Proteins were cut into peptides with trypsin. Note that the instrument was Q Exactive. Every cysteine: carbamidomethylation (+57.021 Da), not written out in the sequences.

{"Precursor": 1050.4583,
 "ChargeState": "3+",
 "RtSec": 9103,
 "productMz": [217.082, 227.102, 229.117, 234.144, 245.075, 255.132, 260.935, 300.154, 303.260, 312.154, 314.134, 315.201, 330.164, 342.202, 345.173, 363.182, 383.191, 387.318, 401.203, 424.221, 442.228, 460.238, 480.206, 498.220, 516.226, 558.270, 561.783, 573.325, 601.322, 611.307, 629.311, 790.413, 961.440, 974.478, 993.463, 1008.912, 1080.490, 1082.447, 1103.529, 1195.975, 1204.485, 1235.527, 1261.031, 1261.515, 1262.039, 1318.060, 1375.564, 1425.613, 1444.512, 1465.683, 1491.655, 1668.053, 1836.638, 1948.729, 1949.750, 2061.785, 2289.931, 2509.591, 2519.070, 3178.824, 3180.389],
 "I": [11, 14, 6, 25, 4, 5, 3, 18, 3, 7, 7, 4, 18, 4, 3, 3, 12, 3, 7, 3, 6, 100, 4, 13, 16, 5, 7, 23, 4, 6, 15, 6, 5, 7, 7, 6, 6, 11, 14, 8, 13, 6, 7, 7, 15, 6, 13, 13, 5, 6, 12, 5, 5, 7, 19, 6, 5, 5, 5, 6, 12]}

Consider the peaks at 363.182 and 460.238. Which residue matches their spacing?
Gap 97.056: proline (P), residue mass 97.053.

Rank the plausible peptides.
DALTDLLDEFGTDDHGESDEGQSELPESK
Probability correct: 99%

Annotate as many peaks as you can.
234.14: y2, 363.18: y3, 460.24: y4, 573.33: y5, 974.48: y9, 1103.53: y10, 1491.66: y14, 1008.91: y19++, 1082.45: y20++, 1204.49: y22++, 1261.03: y23++, 1425.61: y26++, 300.15: b3, 401.20: b4, 516.23: b5, 629.31: b6, 345.17: y3-H2O, 442.23: y4-H2O, 1195.98: y22-NH3++, 383.19: b4-H2O, 498.22: b5-H2O, 611.31: b6-H2O, 217.08: internal TD, 227.10: internal PE, 229.12: internal DL, 245.08: internal DE, 312.15: internal LTD-H2O, 314.13: internal PES, 330.16: internal LTD, 342.20: internal DLL

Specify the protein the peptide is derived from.
PURA (MEDL_38951, A0A8S3SWU9), residues 152 to 180.

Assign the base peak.
m/z 460.238: y4, the last 4 residues (PESK), charge 1+.

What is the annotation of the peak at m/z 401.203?
m/z: 401.203 | Ion: b4 | Description: the first 4 residues (DALT), charge 1+

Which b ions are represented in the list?
b3, b4, b5 and b6.